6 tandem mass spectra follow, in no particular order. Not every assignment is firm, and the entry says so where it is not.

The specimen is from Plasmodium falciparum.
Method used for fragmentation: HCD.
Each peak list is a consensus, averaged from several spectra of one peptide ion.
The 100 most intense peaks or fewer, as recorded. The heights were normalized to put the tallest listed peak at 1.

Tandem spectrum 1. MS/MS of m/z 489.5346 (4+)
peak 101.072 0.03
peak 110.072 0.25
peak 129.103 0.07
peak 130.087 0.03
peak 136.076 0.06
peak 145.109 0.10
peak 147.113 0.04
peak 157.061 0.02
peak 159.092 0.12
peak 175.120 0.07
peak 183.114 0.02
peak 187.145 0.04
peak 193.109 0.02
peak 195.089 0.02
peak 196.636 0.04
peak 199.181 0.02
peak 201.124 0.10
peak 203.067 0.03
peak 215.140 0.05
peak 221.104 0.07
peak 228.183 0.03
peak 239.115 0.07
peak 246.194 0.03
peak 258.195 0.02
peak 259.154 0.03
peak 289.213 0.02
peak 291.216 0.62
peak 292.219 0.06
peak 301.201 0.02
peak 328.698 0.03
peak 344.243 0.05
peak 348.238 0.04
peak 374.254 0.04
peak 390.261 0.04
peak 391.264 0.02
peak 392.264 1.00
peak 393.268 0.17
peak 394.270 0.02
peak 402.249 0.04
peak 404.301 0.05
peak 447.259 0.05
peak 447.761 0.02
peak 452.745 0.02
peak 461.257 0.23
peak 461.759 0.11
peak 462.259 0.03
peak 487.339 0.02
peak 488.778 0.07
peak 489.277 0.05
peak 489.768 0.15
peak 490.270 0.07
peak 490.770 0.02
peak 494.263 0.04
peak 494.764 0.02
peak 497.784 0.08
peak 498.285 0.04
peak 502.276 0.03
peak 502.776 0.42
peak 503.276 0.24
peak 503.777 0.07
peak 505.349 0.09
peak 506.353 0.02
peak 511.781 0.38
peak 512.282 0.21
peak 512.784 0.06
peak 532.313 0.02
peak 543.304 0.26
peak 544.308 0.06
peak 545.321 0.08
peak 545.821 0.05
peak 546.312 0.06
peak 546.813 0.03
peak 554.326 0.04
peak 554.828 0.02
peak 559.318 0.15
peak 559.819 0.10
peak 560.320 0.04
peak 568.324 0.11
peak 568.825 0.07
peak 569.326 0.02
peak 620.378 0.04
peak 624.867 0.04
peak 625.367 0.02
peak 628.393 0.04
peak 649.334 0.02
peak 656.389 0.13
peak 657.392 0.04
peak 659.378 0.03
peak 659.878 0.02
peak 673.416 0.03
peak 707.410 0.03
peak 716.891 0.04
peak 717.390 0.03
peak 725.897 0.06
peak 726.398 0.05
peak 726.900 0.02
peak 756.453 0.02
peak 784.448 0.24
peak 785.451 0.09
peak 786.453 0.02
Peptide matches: {"[iTRAQ4plex]-GGIGNIQHTLISDITK[iTRAQ4plex]": "99%"}
Monoisotopic mass: 1954.1091 Da
Explained intensity: 78%
Explained peaks: 101.072 is imm. Q, 110.072 is imm. H, 145.109 is intact tag, 183.114 is internal IS-H2O, 187.145 is internal TL-CO, 196.636 is y2(2+), 201.124 is internal IS, 203.067 is internal SD, 215.140 is internal TL, 221.104 is internal HT-H2O, 239.115 is internal HT, 259.154 is b2, 291.216 is y1, 292.219 is y1 isotope, 344.243 is a3, 374.254 is y2-H2O, 392.264 is y2, 393.268 is y2 isotope, 394.270 is y2 2nd isotope, 452.745 is b8-NH3(2+), 461.257 is b8(2+), 461.759 is b8(2+) isotope, 462.259 is b8(2+) 2nd isotope, 487.339 is y3-H2O, 502.776 is b9-H2O(2+), 503.276 is b9-H2O(2+) isotope, 503.777 is b9-H2O(2+) 2nd isotope, 505.349 is y3, 506.353 is y3 isotope, 511.781 is b9(2+), 512.282 is b9(2+) isotope, 512.784 is b9(2+) 2nd isotope, 543.304 is b5, 544.308 is b5 isotope, 559.318 is b10-H2O(2+), 559.819 is b10-H2O(2+) isotope, 560.320 is b10-H2O(2+) 2nd isotope, 568.324 is b10(2+), 568.825 is b10(2+) isotope, 569.326 is b10(2+) 2nd isotope, 620.378 is y4, 624.867 is b11(2+), 625.367 is b11(2+) isotope, 628.393 is a6, 656.389 is b6, 657.392 is b6 isotope, 659.378 is b12-H2O(2+), 659.878 is b12-H2O(2+) isotope, 707.410 is y5, 716.891 is b13-H2O(2+), 717.390 is b13-H2O(2+) isotope, 725.897 is b13(2+), 726.398 is b13(2+) isotope, 726.900 is b13(2+) 2nd isotope, 756.453 is a7, 784.448 is b7, 785.451 is b7 isotope, 786.453 is b7 2nd isotope

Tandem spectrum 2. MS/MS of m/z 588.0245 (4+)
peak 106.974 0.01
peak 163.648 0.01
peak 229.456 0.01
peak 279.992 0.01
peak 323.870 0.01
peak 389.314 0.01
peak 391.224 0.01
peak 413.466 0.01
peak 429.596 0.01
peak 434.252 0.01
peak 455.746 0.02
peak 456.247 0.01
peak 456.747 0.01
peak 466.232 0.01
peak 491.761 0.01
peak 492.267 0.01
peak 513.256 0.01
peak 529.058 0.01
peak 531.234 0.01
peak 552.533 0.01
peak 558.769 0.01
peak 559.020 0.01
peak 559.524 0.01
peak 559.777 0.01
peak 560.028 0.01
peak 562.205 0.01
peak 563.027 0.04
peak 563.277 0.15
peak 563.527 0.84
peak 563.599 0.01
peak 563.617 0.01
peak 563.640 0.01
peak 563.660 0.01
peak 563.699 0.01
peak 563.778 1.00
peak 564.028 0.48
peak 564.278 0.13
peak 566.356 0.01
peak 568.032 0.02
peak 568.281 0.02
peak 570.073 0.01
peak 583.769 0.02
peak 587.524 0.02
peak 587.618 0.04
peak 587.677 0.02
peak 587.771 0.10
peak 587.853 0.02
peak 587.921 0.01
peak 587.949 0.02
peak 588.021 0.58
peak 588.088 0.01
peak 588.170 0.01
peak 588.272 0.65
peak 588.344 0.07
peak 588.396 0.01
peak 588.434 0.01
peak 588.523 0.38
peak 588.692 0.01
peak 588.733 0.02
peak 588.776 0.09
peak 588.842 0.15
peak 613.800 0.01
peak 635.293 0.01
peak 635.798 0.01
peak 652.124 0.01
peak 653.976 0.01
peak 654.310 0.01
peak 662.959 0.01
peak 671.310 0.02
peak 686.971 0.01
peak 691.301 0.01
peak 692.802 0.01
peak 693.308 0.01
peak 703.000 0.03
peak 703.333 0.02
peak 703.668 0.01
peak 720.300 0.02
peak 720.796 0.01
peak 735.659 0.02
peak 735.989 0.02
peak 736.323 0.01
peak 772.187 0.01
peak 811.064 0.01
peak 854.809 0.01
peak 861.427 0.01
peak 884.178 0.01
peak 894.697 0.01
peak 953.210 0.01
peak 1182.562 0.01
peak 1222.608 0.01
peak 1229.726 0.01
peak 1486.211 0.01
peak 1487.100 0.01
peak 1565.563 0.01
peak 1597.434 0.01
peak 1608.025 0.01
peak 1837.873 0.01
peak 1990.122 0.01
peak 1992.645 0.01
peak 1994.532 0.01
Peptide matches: {"[iTRAQ4plex]-FAYK[iTRAQ4plex]S[Phospho]DEDDEGYNK[iTRAQ4plex]R": "75%", "[iTRAQ4plex]-FAY[Phospho]K[iTRAQ4plex]SDEDDEGYNK[iTRAQ4plex]R": "15%"}
The fragments leave the site open.
Explained peaks, taking the likeliest candidate: 391.224 is y5(2+), 434.252 is b5-H3PO4(2+), 455.746 is y6(2+), 456.247 is y6(2+) isotope, 456.747 is y6(2+) 2nd isotope, 491.761 is b6-H3PO4(2+), 492.267 is b6-H3PO4(2+) isotope, 513.256 is y7(2+), 563.527 is precursor-H3PO4(4+), 583.769 is precursor-NH3(4+), 588.021 is precursor(4+), 588.272 is precursor(4+) isotope, 613.800 is b8-H3PO4(2+), 635.293 is y9(2+), 635.798 is y9(2+) isotope, 662.959 is y13(3+), 671.310 is b9-H3PO4(2+), 692.802 is y10(2+), 693.308 is y10(2+) isotope, 720.300 is b9(2+), 720.796 is b9(2+) isotope

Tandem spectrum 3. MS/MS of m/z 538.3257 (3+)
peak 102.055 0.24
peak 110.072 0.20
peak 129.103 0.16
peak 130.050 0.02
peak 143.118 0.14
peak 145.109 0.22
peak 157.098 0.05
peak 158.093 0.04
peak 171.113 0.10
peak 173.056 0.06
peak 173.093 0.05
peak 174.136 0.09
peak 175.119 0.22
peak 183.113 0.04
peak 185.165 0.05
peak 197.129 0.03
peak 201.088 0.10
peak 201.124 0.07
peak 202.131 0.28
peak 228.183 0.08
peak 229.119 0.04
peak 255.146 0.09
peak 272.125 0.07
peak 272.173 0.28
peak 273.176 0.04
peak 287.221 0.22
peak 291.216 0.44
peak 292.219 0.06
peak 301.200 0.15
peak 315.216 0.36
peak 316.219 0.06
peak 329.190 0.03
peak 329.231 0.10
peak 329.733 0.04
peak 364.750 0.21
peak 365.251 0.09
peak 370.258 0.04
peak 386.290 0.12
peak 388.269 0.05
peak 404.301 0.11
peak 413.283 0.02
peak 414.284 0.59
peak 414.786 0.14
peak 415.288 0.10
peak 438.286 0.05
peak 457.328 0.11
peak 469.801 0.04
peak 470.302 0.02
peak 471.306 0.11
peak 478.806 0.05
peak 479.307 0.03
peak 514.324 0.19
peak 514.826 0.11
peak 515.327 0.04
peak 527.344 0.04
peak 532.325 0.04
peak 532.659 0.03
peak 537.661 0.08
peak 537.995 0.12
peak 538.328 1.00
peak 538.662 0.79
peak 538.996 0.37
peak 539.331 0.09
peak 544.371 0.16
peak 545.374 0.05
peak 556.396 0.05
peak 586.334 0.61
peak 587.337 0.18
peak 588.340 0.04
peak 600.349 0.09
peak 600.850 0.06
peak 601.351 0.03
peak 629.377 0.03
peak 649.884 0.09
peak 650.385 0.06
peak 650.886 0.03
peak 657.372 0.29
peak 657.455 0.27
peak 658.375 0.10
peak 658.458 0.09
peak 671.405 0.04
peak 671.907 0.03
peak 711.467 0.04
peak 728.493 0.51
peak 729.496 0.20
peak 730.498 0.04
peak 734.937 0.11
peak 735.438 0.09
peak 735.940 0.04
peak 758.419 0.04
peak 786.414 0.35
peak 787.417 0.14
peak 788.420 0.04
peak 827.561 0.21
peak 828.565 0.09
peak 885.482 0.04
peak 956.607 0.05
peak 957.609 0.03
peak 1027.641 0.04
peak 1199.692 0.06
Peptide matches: {"[iTRAQ4plex]-GIVGDAEVALK[iTRAQ4plex]PR": "99%"}
Monoisotopic mass: 1611.9552 Da
Explained intensity: 86%
Explained peaks: 102.055 is imm. E, 129.103 is internal VG-CO, 143.118 is internal VA-CO, 145.109 is intact tag, 157.098 is internal VG, 158.093 is y1-NH3, 171.113 is internal VA, 173.056 is internal GD, 173.093 is internal AE-CO, 174.136 is a1, 175.119 is y1, 201.088 is internal AE, 201.124 is internal EV-CO, 202.131 is b1, 229.119 is internal EV, 255.146 is y2-NH3, 272.125 is internal VGD, 272.173 is y2, 273.176 is y2 isotope, 287.221 is a2, 315.216 is b2, 316.219 is b2 isotope, 329.231 is y4(2+), 329.733 is y4(2+) isotope, 364.750 is y5(2+), 365.251 is y5(2+) isotope, 370.258 is internal K[iTRAQ4plex]P, 386.290 is a3, 414.284 is b3, 415.288 is b3 isotope, 457.328 is internal ALK[iTRAQ4plex], 469.801 is y7-H2O(2+), 470.302 is y7-H2O(2+) isotope, 471.306 is b4, 478.806 is y7(2+), 479.307 is y7(2+) isotope, 514.324 is y8(2+), 514.826 is y8(2+) isotope, 515.327 is y8(2+) 2nd isotope, 527.344 is y3-NH3, 532.325 is precursor-H2O(3+), 532.659 is precursor-H2O(3+) isotope, 538.328 is precursor(3+), 538.662 is precursor(3+) isotope, 538.996 is precursor(3+) 2nd isotope, 539.331 is precursor(3+) 3rd isotope, 544.371 is y3, 545.374 is y3 isotope, 556.396 is internal VALK[iTRAQ4plex], 586.334 is b5, 587.337 is b5 isotope, 588.340 is b5 2nd isotope, 600.349 is y10(2+), 600.850 is y10(2+) isotope, 601.351 is y10(2+) 2nd isotope, 629.377 is a6, 649.884 is y11(2+), 650.385 is y11(2+) isotope, 650.886 is y11(2+) 2nd isotope, 657.372 is b6, 657.455 is y4, 658.375 is b6 isotope, 658.458 is y4 isotope, 671.405 is b11(2+), 671.907 is b11(2+) isotope, 711.467 is y5-NH3, 728.493 is y5, 729.496 is y5 isotope, 730.498 is y5 2nd isotope, 758.419 is a7, 786.414 is b7, 787.417 is b7 isotope, 788.420 is b7 2nd isotope, 827.561 is y6, 828.565 is y6 isotope, 885.482 is b8, 956.607 is y7, 957.609 is y7 isotope, 1027.641 is y8, 1199.692 is y10

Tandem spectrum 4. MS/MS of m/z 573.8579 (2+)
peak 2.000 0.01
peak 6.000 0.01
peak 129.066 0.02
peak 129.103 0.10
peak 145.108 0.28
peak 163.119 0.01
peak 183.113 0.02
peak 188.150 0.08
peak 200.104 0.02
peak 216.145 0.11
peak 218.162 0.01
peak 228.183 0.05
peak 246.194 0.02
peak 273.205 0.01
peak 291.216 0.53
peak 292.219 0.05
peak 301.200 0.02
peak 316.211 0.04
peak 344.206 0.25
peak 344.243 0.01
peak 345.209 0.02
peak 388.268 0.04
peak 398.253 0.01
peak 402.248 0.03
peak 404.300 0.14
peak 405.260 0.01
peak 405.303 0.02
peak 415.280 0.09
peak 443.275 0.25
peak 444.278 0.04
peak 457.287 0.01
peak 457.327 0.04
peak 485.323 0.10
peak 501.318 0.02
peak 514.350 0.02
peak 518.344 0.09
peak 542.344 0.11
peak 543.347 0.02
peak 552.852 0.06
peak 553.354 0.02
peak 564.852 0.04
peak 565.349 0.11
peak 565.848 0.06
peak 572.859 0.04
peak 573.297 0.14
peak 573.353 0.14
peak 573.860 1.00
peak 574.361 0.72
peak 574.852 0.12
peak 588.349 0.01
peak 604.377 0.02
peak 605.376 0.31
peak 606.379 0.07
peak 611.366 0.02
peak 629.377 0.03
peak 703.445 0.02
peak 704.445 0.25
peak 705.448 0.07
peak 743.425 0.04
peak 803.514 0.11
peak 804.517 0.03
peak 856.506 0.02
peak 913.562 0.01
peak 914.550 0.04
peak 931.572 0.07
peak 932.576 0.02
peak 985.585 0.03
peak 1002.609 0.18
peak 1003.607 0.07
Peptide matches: {"[iTRAQ4plex]-AQVVSNLK[iTRAQ4plex]": "99%"}
Monoisotopic mass: 1145.7012 Da
Explained intensity: 80%
Explained peaks: 145.108 is intact tag, 188.150 is a1, 216.145 is b1, 273.205 is y1-H2O, 291.216 is y1, 292.219 is y1 isotope, 316.211 is a2, 344.206 is b2, 345.209 is b2 isotope, 404.300 is y2, 405.303 is y2 isotope, 415.280 is a3, 443.275 is b3, 444.278 is b3 isotope, 457.287 is y7-H2O(2+), 501.318 is y3-NH3, 514.350 is a4, 518.344 is y3, 542.344 is b4, 543.347 is b4 isotope, 564.852 is precursor-H2O(2+), 565.349 is precursor-NH3(2+), 565.848 is precursor-NH3(2+) isotope, 573.860 is precursor(2+), 574.361 is precursor(2+) isotope, 588.349 is y4-NH3, 605.376 is y4, 606.379 is y4 isotope, 611.366 is b5-H2O, 629.377 is b5, 704.445 is y5, 705.448 is y5 isotope, 743.425 is b6, 803.514 is y6, 804.517 is y6 isotope, 856.506 is b7, 913.562 is y7-H2O, 914.550 is y7-NH3, 931.572 is y7, 932.576 is y7 isotope

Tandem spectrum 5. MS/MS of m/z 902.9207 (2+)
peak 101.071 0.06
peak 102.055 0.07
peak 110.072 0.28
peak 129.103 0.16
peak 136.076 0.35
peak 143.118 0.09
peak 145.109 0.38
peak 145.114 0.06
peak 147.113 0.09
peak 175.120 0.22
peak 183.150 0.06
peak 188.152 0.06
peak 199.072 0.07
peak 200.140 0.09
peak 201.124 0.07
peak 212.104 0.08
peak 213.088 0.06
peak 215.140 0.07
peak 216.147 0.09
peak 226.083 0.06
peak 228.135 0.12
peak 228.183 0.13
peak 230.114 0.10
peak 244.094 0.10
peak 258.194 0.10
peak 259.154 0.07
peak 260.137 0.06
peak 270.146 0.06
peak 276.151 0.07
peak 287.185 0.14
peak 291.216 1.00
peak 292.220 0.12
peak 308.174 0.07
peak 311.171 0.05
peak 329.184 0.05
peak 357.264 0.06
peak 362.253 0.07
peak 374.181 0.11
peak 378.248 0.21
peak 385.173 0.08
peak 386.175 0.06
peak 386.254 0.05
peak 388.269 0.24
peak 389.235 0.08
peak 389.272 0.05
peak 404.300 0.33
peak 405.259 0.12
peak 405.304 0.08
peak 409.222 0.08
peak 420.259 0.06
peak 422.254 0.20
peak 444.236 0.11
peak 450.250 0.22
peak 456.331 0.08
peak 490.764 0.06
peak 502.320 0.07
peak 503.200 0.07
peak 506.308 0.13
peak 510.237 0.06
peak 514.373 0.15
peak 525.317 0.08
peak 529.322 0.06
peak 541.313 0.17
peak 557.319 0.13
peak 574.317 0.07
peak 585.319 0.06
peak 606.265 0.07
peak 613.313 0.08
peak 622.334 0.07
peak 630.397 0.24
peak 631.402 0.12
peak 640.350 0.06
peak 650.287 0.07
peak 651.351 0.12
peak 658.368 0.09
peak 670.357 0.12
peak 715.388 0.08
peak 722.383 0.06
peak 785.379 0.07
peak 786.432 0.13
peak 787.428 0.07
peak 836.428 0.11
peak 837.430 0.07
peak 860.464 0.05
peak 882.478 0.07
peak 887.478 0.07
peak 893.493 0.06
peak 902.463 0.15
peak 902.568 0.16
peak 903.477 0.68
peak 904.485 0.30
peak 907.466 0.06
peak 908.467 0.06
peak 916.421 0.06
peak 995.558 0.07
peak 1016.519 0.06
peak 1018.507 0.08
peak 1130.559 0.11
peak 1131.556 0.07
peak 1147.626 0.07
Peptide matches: {"[iTRAQ4plex]-AAYYFEMDEYSK[iTRAQ4plex]": "99%"}
Monoisotopic mass: 1803.8269 Da
Explained intensity: 28%
Explained peaks: 102.055 is imm. E, 136.076 is imm. Y, 145.109 is intact tag, 188.152 is a1, 216.147 is b1, 287.185 is b2, 291.216 is y1, 292.220 is y1 isotope, 378.248 is y2, 422.254 is a3, 450.250 is b3, 541.313 is y3, 585.319 is a4, 613.313 is b4, 670.357 is y4, 785.379 is y5, 916.421 is y6

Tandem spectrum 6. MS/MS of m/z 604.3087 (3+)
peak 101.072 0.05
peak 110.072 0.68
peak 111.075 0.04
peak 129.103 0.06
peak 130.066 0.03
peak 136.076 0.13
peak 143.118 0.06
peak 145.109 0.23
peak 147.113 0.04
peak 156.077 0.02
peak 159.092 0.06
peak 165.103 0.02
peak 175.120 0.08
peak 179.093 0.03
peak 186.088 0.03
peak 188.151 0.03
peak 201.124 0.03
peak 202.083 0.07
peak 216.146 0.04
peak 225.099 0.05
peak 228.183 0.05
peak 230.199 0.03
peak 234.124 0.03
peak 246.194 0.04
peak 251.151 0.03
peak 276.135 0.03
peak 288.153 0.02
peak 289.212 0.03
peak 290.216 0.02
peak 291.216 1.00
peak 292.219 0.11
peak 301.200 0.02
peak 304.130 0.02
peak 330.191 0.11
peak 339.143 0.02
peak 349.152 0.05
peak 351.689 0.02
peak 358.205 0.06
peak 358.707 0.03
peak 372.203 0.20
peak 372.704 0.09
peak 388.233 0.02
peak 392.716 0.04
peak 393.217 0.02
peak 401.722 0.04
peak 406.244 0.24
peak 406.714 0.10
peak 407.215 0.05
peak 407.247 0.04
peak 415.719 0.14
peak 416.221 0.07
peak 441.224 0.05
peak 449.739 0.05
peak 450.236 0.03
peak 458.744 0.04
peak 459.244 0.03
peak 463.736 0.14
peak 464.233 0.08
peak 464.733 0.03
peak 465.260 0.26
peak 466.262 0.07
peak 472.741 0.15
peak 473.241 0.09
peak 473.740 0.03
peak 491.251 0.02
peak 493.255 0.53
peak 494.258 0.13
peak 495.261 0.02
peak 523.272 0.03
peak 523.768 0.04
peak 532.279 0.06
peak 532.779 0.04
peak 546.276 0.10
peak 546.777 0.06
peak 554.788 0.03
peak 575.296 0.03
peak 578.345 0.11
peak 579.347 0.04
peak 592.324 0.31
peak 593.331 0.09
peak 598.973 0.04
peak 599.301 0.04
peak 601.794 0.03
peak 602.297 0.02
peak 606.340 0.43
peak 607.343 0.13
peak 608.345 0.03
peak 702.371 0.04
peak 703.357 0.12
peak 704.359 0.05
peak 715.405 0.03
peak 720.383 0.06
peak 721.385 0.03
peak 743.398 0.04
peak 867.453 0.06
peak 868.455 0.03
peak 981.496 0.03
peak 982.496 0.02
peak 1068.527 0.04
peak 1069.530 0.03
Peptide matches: {"[iTRAQ4plex]-ANYLHSNFQWDK[iTRAQ4plex]": "99%"}
Monoisotopic mass: 1809.9042 Da
Explained intensity: 83%
Explained peaks: 101.072 is imm. Q, 110.072 is imm. H, 111.075 is imm. H isotope, 136.076 is imm. Y, 145.109 is intact tag, 159.092 is imm. W, 188.151 is a1, 202.083 is internal SN, 216.146 is b1, 225.099 is internal HS, 251.151 is internal LH, 276.135 is internal FQ, 288.153 is y3-NH3(2+), 291.216 is y1, 292.219 is y1 isotope, 330.191 is b2, 339.143 is internal HSN, 349.152 is internal SNF, 351.689 is y4-H2O(2+), 372.203 is b5(2+), 372.704 is b5(2+) isotope, 388.233 is y2-H2O, 406.244 is y2, 406.714 is b6-H2O(2+), 407.215 is b6-H2O(2+) isotope, 407.247 is y2 isotope, 415.719 is b6(2+), 416.221 is b6(2+) isotope, 463.736 is b7-H2O(2+), 464.233 is b7-H2O(2+) isotope, 464.733 is b7-H2O(2+) 2nd isotope, 465.260 is a3, 466.262 is a3 isotope, 472.741 is b7(2+), 473.241 is b7(2+) isotope, 473.740 is b7(2+) 2nd isotope, 491.251 is y6(2+), 493.255 is b3, 494.258 is b3 isotope, 495.261 is b3 2nd isotope, 546.276 is b8(2+), 546.777 is b8(2+) isotope, 575.296 is y3-NH3, 578.345 is a4, 579.347 is a4 isotope, 592.324 is y3, 593.331 is y3 isotope, 601.794 is b9-NH3(2+), 602.297 is b9-NH3(2+) isotope, 606.340 is b4, 607.343 is b4 isotope, 608.345 is b4 2nd isotope, 702.371 is y4-H2O, 715.405 is a5, 720.383 is y4, 721.385 is y4 isotope, 743.398 is b5, 867.453 is y5, 868.455 is y5 isotope, 981.496 is y6, 982.496 is y6 isotope, 1068.527 is y7, 1069.530 is y7 isotope